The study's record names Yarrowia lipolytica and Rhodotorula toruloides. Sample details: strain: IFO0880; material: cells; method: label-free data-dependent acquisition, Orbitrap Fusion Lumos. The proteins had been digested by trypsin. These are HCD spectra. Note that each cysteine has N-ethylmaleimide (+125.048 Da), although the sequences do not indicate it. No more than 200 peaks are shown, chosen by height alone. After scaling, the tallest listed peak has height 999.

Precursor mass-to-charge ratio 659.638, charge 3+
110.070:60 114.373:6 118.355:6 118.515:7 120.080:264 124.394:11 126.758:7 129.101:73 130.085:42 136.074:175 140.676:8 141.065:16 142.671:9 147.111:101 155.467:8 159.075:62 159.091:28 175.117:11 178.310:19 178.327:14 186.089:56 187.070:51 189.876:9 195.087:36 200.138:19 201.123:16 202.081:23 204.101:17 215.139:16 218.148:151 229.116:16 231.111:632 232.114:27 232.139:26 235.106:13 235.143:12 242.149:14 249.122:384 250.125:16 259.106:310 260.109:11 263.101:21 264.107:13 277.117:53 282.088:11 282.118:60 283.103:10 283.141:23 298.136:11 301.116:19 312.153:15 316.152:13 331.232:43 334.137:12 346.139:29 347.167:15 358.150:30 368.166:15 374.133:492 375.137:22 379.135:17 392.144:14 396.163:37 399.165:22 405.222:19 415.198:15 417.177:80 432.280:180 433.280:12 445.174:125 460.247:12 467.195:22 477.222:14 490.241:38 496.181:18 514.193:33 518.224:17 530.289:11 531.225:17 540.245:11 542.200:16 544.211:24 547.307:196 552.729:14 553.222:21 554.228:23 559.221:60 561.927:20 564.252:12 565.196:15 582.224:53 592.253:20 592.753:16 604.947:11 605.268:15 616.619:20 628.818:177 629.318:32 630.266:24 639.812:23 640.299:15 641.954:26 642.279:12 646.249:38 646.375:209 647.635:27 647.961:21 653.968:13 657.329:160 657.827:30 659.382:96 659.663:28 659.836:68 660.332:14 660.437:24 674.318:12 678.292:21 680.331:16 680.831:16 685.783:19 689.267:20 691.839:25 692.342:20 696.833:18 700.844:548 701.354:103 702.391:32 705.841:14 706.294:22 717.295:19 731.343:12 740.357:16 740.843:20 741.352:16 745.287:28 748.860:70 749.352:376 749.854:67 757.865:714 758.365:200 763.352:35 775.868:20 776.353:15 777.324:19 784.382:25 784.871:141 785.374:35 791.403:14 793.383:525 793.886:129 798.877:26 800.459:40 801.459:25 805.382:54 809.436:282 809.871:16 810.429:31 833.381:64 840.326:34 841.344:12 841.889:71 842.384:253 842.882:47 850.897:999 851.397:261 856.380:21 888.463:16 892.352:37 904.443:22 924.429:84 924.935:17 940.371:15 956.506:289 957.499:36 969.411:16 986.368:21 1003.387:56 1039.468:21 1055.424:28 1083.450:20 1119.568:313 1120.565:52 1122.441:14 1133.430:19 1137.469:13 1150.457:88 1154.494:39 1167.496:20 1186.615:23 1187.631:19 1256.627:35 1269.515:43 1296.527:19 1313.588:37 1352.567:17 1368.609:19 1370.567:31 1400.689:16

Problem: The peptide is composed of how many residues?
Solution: It has 17 residues.

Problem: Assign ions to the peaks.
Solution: H immonium at 110.07, F immonium at 120.08, y1-H2O at 129.10, y1-NH3 at 130.09, Y immonium at 136.07, y1 at 147.11, DA-CO internal at 159.08, AN internal at 186.09, DA internal at 187.07, GH internal at 195.09, y2-H2O at 200.14, y2-NH3 at 201.12, NS internal at 202.08, TL internal at 215.14, y2 at 218.15, FD-CO internal at 235.11, a2 at 249.12, a2 13C at 250.13, b2-H2O at 259.11, b2-H2O 13C at 260.11, FD internal at 263.10, SGH-H2O internal at 264.11, b2 at 277.12, SGH internal at 282.12, VDT-H2O internal at 298.14, VDT internal at 316.15, y3 at 331.23, FDA internal at 334.14, GHY internal at 358.15, b3-H2O at 374.13, b3-H2O 13C at 375.14, b3 at 392.14, NSGH internal at 396.16, y7++ at 405.22, y4 at 432.28, y4 13C at 433.28, b4-H2O at 445.17, y5 at 547.31, y16+++ at 616.62, y10++ at 628.82, y10++ 13C at 629.32, b6-H2O at 646.25, y6 at 646.38, parent-NH3+++ at 653.97, y11++ at 657.33, y11++ 13C at 657.83, y12-H2O++ at 691.84, y12-H2O++ 13C at 692.34, y12++ at 700.84, y13-H2O++ at 748.86, y13-NH3++ at 749.35, y13-NH3++ 13C at 749.85, y13++ at 757.87, y13++ 13C at 758.37, y14-H2O++ at 784.38, y14-NH3++ at 784.87, y14-NH3++ 13C at 785.37, y14++ at 793.38, y14++ 13C at 793.89, y7 at 809.44, b8-H2O at 840.33, y15-H2O++ at 841.89, y15-NH3++ at 842.38, y15-NH3++ 13C at 842.88, y15++ at 850.90, y15++ 13C at 851.40, y16++ at 924.43, y16++ 13C at 924.94, y8 at 956.51, b9-H2O at 1003.39, y9 at 1119.57, y9 13C at 1120.57, b10-H2O at 1150.46, y10 at 1256.63, y12 at 1400.69

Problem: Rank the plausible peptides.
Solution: EFDANSGHYFYVDTLAK (0.99)